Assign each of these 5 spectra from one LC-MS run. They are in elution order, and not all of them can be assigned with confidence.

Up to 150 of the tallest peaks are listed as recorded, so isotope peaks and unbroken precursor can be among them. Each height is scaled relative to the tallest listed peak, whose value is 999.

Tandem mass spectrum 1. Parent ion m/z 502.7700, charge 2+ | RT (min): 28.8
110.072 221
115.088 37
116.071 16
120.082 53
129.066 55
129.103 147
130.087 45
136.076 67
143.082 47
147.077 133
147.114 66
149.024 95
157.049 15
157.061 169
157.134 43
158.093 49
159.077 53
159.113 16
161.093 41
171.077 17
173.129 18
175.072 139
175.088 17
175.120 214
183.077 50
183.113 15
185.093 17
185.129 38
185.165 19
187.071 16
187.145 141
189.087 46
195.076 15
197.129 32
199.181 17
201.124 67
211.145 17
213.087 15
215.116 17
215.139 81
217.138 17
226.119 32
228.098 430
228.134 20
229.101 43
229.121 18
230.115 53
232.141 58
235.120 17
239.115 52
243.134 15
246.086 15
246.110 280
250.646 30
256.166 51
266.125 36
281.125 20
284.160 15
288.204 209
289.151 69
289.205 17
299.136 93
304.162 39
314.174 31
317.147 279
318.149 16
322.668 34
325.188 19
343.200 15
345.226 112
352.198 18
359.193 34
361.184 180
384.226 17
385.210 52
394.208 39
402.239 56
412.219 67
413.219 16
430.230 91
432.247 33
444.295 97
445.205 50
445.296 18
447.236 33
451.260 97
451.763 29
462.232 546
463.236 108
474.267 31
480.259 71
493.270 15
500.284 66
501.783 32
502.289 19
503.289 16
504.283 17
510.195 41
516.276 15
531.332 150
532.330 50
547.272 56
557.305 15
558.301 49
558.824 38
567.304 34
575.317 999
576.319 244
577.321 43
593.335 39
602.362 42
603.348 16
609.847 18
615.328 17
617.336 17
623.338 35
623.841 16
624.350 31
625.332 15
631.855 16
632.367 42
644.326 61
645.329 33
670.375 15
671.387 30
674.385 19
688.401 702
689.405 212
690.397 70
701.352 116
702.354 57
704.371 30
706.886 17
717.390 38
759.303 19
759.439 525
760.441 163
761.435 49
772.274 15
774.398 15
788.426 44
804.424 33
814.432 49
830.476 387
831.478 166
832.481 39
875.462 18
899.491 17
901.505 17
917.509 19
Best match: SSAALLTGER
Estimated probability: 90%
PTMs: none | Formula: C41H73N13O16 | Theoretical neutral mass: 1003.5298 Da | Error: -4.4 ppm | Intensity explained: 63% | Bonds covered: 9 of 9 | Neutral mass: 1003.525 Da | Stretches of unproven order: none
Peak annotations:
ion	m/z
AA-CO internal	115.088
AA internal	143.082
a2	147.077
b2-H2O	157.061
AL-CO internal	157.134
y1-NH3	158.093
SA internal	159.077
b2	175.072
y1	175.120
AL internal	185.129
GE internal	187.071
LT-CO internal	187.145
LT-H2O internal	197.129
LT internal	215.139
b3-H2O	228.098
b3-H2O+i	229.101
SAA internal	230.115
b3	246.110
AAL internal	256.166
a4	289.151
b4-H2O	299.136
y2	304.162
b4	317.147
b4+i	318.149
SAAL internal	343.200
y3	361.184
a5	402.239
b5-H2O	412.219
b5-H2O+i	413.219
b5	430.230
y4-NH3	445.205
y4	462.232
y4+i	463.236
y5-H2O	557.305
y5	575.317
y5+i	576.319
y5+2i	577.321
y6	688.401
y6+i	689.405
y7	759.439
y7+i	760.441
y8	830.476
y8+i	831.478
y8+2i	832.481
y9-H2O	899.491
y9	917.509

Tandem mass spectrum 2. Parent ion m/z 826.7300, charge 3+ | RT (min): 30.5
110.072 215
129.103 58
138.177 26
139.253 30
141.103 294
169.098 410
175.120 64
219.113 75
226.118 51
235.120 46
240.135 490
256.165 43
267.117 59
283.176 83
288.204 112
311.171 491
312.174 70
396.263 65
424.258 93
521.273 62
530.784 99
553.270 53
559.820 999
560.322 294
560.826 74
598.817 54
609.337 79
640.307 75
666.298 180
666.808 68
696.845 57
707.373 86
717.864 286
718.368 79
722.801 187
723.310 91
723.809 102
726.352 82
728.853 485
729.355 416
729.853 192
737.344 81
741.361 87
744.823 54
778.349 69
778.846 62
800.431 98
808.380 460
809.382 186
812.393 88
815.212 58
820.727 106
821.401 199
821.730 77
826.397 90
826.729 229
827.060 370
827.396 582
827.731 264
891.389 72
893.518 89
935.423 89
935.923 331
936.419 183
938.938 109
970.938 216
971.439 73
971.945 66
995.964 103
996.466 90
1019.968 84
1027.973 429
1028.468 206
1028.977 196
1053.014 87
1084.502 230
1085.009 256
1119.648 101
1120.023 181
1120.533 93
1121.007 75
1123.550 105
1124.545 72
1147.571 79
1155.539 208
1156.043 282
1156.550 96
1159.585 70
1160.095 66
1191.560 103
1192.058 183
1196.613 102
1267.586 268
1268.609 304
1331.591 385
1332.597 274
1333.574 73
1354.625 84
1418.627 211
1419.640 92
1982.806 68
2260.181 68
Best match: PAAALNAAGSVHSPSTSM[+15.9949]ATSSQYR
Estimated probability: 99%
PTMs: oxidation on M18 | Formula: C102H164N32O38S | Theoretical neutral mass: 2477.1605 Da | Error: +3.1 ppm | Intensity explained: 56% | Bonds covered: 14 of 24 | Neutral mass: 2477.168 Da | Stretches of unproven order: P1-A2, A8-V11, P14-M18, S22-Y24
Peak annotations:
ion	m/z
imm(H)	110.072
a2	141.103
b2	169.098
y1	175.120
b3	240.135
AAL internal	256.165
a4	283.176
b4	311.171
b4+i	312.174
a5	396.263
b5	424.258
b6-NH3	521.273
b12^2	530.784
y4	553.270
b7	609.337
y5	640.307
y12^2	666.298
y6	741.361
y14^2	778.349
y14^2+i	778.846
y7	812.393
precursor-H2O^3	820.727
precursor^3	826.729
precursor^3+i	827.060
precursor^3+2i	827.396
precursor^3+3i	827.731
y17-NH3^2	891.389
y18^2	935.423
y19-CH4SO^2	938.938
y19^2	970.938
y19^2+i	971.439
y19^2+2i	971.945
y20-CH4SO^2	995.964
y20-CH4SO^2+i	996.466
y20^2	1027.973
y20^2+i	1028.468
y20^2+2i	1028.977
y21^2	1084.502
y21^2+i	1085.009
y22^2	1120.023
y22^2+i	1120.533
y23-CH4SO^2	1123.550
b13	1147.571
y23^2	1155.539
y23^2+i	1156.043
y23^2+2i	1156.550
y12-CH4SO	1267.586
y12	1331.591
y12+i	1332.597
y13-CH4SO	1354.625
y13	1418.627
y13+i	1419.640

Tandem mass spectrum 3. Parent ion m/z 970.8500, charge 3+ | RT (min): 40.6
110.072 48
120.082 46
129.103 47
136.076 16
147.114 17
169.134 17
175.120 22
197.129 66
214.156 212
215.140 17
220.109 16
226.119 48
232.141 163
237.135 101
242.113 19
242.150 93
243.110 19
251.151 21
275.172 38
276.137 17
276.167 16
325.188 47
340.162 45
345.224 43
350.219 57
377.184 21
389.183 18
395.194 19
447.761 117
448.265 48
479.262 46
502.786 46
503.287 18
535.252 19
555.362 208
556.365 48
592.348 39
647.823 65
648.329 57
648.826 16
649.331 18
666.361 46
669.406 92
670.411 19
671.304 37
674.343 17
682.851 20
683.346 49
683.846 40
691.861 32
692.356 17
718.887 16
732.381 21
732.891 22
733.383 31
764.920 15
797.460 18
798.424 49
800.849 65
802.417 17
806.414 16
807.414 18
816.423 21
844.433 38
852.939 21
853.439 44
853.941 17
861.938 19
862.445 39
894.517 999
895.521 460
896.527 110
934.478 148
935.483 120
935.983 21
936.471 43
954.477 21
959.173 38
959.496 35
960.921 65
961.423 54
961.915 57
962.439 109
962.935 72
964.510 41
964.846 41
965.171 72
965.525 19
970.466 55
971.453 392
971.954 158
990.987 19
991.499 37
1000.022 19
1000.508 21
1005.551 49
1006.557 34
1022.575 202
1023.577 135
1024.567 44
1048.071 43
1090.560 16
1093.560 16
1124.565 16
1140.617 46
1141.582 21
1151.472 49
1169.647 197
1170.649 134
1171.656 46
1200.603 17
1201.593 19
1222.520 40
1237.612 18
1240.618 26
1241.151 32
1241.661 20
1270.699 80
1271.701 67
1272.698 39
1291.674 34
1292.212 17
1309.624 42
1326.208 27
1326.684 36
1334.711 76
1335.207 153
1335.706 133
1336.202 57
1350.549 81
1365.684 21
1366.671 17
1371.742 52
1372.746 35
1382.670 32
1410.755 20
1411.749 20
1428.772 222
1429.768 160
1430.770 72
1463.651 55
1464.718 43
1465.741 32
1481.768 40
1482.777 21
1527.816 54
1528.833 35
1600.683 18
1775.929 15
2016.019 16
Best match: QISTSNGKPGAVN[+0.9840]GAVGTTFQPQNPLLGR
Estimated probability: 60%
Next best: QISTSNGKPGAVNGAVGTTFQPQNPLLGR at M+1 (25%)
A deamidated peptide is hard to tell from a heavier isotope of the unmodified one.
Neutral mass: 2909.528 Da
Peak annotations under the best match:
ion	m/z
imm(F)	120.082
y1	175.120
a2	214.156
QP internal	226.119
y2	232.141
b2	242.150
QN internal	243.110
FQ internal	276.137
NPL internal	325.188
PQN internal	340.162
y3	345.224
TFQ internal	377.184
y8^2	447.761
y8^2+i	448.265
y5	555.362
y5+i	556.365
b14-H2O^2	647.823
b14-H2O^2+i	648.329
b14-H2O^2+2i	648.826
b14-H2O^2+3i	649.331
y6	669.406
y6+i	670.411
b7-NH3	671.304
b15-H2O^2	683.346
b15-H2O^2+i	683.846
y7	797.460
b8	816.423
b19-H2O^2	862.445
y8	894.517
y8+i	895.521
y8+2i	896.527
b20-NH3^2	936.471
y9-NH3	1005.551
y9-NH3+i	1006.557
y9	1022.575
y9+i	1023.577
y10	1169.647
y10+i	1170.649
y10+2i	1171.656
b13-H2O	1237.612
y25^2	1241.151
y25^2+i	1241.661
y11	1270.699
y11+i	1271.701
y11+2i	1272.698
y26^2	1291.674
y27-NH3^2	1326.684
b15-H2O	1365.684
b15-NH3	1366.671
y12	1371.742
y12+i	1372.746
y13-H2O	1410.755
y13-H2O+i	1411.749
y13	1428.772
y13+i	1429.768
y13+2i	1430.770
b16-NH3	1465.741
y14	1527.816

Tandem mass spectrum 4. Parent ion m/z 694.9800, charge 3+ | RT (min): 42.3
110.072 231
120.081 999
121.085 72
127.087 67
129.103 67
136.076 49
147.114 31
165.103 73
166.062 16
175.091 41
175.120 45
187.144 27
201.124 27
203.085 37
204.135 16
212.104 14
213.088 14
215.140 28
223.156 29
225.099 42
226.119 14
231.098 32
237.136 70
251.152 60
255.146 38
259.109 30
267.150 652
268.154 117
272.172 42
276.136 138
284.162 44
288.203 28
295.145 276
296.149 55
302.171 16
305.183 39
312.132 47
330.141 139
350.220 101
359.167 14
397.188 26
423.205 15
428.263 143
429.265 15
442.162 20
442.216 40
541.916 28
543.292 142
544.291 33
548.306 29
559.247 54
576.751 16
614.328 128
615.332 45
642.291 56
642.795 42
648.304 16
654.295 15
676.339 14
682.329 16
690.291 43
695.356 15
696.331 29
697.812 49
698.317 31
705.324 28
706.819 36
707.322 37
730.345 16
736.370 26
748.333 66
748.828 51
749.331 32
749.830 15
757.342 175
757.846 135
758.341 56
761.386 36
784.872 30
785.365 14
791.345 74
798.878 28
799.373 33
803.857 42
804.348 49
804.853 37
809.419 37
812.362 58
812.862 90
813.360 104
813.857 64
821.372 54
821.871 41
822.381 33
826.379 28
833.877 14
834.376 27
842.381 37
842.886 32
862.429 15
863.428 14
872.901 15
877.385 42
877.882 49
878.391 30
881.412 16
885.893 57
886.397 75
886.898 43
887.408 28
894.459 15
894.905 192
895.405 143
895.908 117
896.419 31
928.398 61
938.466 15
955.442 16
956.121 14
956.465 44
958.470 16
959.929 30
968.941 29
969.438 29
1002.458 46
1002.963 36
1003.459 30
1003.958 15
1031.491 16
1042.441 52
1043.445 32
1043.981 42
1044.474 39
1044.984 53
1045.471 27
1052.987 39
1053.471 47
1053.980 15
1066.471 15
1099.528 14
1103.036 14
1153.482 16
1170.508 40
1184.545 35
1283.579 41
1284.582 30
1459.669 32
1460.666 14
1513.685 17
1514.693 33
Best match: FFFQTELQNHTMTQHSS
Estimated probability: 90%
PTMs: none | Formula: C92H131N25O29S | Theoretical neutral mass: 2081.9265 Da | Error: -4.0 ppm | Intensity explained: 61% | Bonds covered: 12 of 16 | Neutral mass: 2081.918 Da | Stretches of unproven order: T13-Q14, H15-S17
Peak annotations:
ion	m/z
imm(H)	110.072
imm(F)	120.081
imm(F)+i	121.085
TE-H2O internal	213.088
HS internal	225.099
TE internal	231.098
a2	267.150
a2+i	268.154
FQ internal	276.136
b2	295.145
b2+i	296.149
y3-H2O	312.132
y3	330.141
FFQ internal	423.205
b3	442.216
y5	559.247
y10-H2O^2	576.751
y11^2	642.291
y11^2+i	642.795
b5-NH3	654.295
y6	690.291
y12-H2O^2	697.812
y12-H2O^2+i	698.317
y12^2	706.819
y12^2+i	707.322
y13-H2O^2	748.333
y13-H2O^2+i	748.828
y13-H2O^2+2i	749.331
y13-H2O^2+3i	749.830
y13^2	757.342
y13^2+i	757.846
y13^2+2i	758.341
y7	791.345
y14-H2O^2	812.362
y14-NH3^2	812.862
y14-NH3^2+i	813.360
y14-NH3^2+2i	813.857
y14^2	821.372
y14^2+i	821.871
y15-H2O^2	885.893
y15-NH3^2	886.397
y15-NH3^2+i	886.898
y15^2	894.905
y15^2+i	895.405
y15^2+2i	895.908
y8	928.398
y16-NH3^2	959.929
y9	1042.441
y9+i	1043.445
y10-NH3	1153.482
y10	1170.508
y11	1283.579
y11+i	1284.582
y13	1513.685

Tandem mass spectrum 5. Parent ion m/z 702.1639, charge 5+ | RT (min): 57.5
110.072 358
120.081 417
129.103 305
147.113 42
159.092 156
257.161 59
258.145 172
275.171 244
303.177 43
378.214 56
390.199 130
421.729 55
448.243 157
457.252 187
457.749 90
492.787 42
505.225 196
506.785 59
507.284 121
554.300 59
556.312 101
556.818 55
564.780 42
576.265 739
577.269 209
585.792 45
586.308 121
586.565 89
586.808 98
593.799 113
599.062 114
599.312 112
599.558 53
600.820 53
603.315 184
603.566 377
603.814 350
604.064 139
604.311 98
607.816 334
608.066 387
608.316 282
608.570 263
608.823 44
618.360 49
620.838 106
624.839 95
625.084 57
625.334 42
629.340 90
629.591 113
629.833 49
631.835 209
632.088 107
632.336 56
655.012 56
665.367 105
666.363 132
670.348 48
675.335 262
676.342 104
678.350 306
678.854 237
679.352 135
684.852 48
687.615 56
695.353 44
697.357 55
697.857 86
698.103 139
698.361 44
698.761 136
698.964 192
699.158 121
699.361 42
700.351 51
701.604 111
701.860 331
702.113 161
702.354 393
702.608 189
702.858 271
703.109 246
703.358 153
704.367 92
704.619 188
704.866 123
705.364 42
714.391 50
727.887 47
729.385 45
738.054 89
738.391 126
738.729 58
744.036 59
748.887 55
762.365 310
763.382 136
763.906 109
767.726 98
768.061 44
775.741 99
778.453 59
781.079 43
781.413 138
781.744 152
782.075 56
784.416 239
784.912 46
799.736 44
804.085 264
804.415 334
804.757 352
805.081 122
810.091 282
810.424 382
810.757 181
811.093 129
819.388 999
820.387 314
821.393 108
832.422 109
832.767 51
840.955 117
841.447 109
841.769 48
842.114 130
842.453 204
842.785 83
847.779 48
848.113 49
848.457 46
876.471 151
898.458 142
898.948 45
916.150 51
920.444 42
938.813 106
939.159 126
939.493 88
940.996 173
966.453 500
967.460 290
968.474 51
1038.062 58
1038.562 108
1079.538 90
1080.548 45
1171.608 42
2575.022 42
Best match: KAIFTGHSAVVEDVAWHLLHESLFGSVADDQK
Estimated probability: 99%
PTMs: none | Formula: C159H240N42O48 | Theoretical neutral mass: 3505.7630 Da | Error: +5.7 ppm | Intensity explained: 46% | Bonds covered: 23 of 31 | Neutral mass: 3505.783 Da | Stretches of unproven order: K1-G6, A15-W16, H17-L19
Peak annotations:
ion	m/z
imm(H)	110.072
imm(F)	120.081
y1-H2O	129.103
y1	147.113
imm(W)	159.092
y2-H2O	257.161
y2-NH3	258.145
y2	275.171
b7^2	378.214
y3	390.199
b8^2	421.729
b9-H2O^2	448.243
b9^2	457.252
b9^2+i	457.749
y4	505.225
b10^2	506.785
b11^2	556.312
b11^2+i	556.818
y5	576.265
y5+i	577.269
y16^3	599.312
b6	618.360
b12^2	620.838
y6	675.335
y6+i	676.342
b13^2	678.350
b13^2+i	678.854
b13^2+2i	679.352
precursor-NH3^5	698.761
precursor-NH3^5+i	698.964
b14^2	727.887
b20^3	738.054
b20^3+i	738.391
b20^3+2i	738.729
y7	762.365
b21^3	781.079
b22^3	810.091
b22^3+i	810.424
b22^3+2i	810.757
b22^3+3i	811.093
y8	819.388
y8+i	820.387
y8+2i	821.393
y22^3	832.422
b23^3	847.779
b23^3+i	848.113
y16^2	898.458
y9	966.453
y9+i	967.460
b19^2	1038.062
b19^2+i	1038.562
y10	1079.538
y10+i	1080.548

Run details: Sample source (organism): Homo sapiens. Fragmentation: HCD.